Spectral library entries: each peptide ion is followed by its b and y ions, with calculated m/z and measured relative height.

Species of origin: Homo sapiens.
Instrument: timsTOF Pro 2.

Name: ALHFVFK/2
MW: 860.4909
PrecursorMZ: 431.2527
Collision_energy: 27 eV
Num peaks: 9
294.18 63 y2
322.19 85 b3
393.25 46 y3
469.26 43 b4
540.32 78 y4
568.32 45 b5
677.38 100 y5
715.39 40 b6
790.46 28 y6

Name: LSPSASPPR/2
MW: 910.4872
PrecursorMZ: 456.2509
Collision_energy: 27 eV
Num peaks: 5
456.25 75 b5
527.29 67 y5
711.38 93 y7
737.38 65 b8
798.41 100 y8

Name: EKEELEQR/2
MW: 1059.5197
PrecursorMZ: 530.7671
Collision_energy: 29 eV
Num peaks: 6
387.19 75 b3
432.22 42 y3
516.23 62 b4
545.30 60 y4
674.35 53 y5
803.39 100 y6

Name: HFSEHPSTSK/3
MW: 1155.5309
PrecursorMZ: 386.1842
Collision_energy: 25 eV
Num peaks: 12
234.14 57 y2
285.13 47 b2
335.19 58 y3
368.16 81 b6(2+)
372.17 58 b3
422.22 92 y4
501.21 42 b4
505.72 43 b9(2+)
510.24 38 y9(2+)
519.28 49 y5
638.27 100 b5
785.38 55 y7

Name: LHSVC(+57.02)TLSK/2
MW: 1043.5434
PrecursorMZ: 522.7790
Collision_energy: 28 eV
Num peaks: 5
251.15 79 b2
608.31 100 y5
707.38 67 y6
794.41 62 y7
931.47 56 y8

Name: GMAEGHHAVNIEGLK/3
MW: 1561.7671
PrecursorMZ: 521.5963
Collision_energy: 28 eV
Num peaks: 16
446.26 38 y4
490.78 42 y9(2+)
502.72 85 b10(2+)
559.26 50 b11(2+)
559.31 43 y10(2+)
559.34 41 y5
587.82 55 y11(2+)
652.34 54 y12(2+)
673.39 25 y6
687.86 100 y13(2+)
720.29 30 b7
753.38 10 y14(2+)
772.46 31 y7
791.33 10 b8
843.49 38 y8
980.55 38 y9

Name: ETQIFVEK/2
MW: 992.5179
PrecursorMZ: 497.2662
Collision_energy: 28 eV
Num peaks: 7
231.10 62 b2
276.16 39 y2
375.22 65 y3
522.29 100 y4
635.38 66 y5
718.38 42 b6
763.43 56 y6